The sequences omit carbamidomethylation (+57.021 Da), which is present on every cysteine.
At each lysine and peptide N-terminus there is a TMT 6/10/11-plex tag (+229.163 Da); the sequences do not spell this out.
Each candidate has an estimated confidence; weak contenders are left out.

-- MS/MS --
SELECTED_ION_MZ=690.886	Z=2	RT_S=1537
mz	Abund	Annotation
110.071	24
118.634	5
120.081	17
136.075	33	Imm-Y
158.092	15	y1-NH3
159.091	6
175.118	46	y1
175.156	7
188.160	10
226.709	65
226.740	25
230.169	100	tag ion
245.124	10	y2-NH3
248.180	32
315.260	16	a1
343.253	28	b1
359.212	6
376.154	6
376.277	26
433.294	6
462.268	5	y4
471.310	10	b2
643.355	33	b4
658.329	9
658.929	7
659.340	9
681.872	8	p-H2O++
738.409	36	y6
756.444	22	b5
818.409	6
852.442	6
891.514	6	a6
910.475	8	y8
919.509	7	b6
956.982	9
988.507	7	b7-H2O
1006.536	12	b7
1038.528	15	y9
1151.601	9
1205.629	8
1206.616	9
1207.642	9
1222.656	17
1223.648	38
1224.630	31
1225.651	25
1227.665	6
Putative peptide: LQGDLYSLSR
ID confidence: 0.99
Competing matches: none in contention
Modified residues: only the fixed ones
Calculated mass: 1379.7612 Da
Matched intensity: 49%
Residues whose order the peaks leave open: G3-D4, L8-S9

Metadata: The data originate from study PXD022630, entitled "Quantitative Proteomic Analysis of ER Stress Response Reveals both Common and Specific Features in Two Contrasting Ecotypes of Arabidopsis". Material from Arabidopsis thaliana was analysed. Conditions of this sample: material: whole seedlings. Digest: trypsin. Acquired on Q Exactive with HCD.